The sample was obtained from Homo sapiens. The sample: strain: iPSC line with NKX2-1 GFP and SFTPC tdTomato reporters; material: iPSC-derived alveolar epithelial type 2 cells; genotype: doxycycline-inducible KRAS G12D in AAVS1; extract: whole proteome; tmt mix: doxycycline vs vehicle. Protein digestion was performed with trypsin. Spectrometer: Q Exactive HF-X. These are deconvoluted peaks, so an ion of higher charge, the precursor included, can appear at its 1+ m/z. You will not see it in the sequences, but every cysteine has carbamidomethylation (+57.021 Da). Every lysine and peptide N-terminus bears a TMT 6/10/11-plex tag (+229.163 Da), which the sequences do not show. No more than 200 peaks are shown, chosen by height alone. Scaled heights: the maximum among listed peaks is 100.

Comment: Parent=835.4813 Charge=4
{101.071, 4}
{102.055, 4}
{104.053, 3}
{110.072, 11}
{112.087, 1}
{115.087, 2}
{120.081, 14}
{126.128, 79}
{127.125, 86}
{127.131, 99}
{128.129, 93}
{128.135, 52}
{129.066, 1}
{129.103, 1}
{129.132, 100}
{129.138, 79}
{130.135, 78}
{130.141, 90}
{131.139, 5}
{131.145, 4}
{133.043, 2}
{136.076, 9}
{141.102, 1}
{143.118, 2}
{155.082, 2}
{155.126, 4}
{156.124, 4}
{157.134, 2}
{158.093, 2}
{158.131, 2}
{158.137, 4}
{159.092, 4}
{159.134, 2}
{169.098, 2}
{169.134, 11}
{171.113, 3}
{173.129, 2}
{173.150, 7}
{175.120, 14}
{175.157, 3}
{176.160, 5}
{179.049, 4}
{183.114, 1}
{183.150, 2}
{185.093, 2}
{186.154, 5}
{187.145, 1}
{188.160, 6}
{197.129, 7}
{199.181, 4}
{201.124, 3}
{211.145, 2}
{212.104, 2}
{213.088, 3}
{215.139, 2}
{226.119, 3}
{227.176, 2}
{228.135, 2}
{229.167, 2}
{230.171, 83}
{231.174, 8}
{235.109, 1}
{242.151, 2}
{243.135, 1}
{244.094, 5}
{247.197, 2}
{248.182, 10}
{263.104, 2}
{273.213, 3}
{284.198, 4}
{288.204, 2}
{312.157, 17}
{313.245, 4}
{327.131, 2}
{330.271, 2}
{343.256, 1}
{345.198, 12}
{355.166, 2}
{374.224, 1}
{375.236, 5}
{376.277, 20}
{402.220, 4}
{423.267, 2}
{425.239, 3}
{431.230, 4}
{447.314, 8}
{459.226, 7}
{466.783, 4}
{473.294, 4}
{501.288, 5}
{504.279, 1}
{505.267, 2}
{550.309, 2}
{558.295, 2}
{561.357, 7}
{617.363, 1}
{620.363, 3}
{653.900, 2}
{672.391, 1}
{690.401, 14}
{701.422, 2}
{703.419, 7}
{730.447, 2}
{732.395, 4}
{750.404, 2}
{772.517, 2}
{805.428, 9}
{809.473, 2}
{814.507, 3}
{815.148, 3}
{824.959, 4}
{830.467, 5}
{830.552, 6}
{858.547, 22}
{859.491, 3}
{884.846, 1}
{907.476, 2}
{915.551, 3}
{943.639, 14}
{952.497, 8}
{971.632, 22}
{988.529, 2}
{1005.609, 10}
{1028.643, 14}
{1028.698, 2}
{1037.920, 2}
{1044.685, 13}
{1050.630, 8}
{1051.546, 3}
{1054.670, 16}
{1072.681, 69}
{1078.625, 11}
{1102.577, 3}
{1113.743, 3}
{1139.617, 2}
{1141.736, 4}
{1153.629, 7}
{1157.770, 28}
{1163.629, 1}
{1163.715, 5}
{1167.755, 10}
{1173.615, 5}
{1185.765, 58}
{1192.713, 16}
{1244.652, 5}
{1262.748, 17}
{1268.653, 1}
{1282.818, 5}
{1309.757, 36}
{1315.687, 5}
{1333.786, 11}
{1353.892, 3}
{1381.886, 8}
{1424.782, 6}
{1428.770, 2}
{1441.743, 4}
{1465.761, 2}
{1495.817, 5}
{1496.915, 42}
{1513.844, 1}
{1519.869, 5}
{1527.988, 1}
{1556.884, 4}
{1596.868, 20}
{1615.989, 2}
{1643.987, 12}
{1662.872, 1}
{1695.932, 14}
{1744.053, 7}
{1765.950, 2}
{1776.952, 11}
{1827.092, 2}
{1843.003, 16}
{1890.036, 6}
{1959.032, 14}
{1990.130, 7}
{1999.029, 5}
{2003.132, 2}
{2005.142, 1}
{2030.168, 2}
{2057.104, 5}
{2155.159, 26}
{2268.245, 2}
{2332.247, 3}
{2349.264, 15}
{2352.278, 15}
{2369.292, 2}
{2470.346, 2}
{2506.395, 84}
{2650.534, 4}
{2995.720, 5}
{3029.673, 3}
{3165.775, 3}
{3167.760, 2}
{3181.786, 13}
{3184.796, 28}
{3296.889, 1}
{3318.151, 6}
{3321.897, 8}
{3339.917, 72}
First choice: N(deam)GVKITLPVDFVTADKFDENAK
Estimated confidence: 99%
Monoisotopic mass: 3337.8945 Da
Intensity explained: 65%
Backbone bonds with an ion: 21 of 21
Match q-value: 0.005
From protein: Phosphoglycerate kinase 1 (PGK1, P00558)
Position in protein: 276-297
Species: Homo sapiens
Fragment ions:
102.055,imm. E
120.081,imm. F
126.128,tag reporter
127.125,tag reporter
127.131,tag reporter
128.129,tag reporter
128.135,tag reporter
129.132,tag reporter
129.138,tag reporter
130.135,tag reporter
130.141,tag reporter
131.139,tag reporter
131.145,tag reporter
230.171,tag ion
231.174,tag ion isotope
312.157,PVD internal
345.198,b1
374.224,a2
376.277,y1
402.220,b2
425.239,LPVD internal
447.314,y2
459.226,PVDF internal
473.294,a3
501.288,b3
558.295,PVDFV internal
561.357,y3
620.363,DKF internal
672.391,y4-18
690.401,y4
805.428,y5
830.552,a4
858.547,b4
943.639,a5
952.497,y6
971.632,b5
1044.685,a6
1054.670,b6-18
1072.681,b6
1157.770,a7
1167.755,b7-18
1185.765,b7
1282.818,b8
1309.757,y7
1353.892,a9
1381.886,b9
1424.782,y8
1495.817,y9
1496.915,b10
1596.868,y10
1615.989,a11
1643.987,b11
1695.932,y11
1843.003,y12
2030.168,b15
2057.104,y14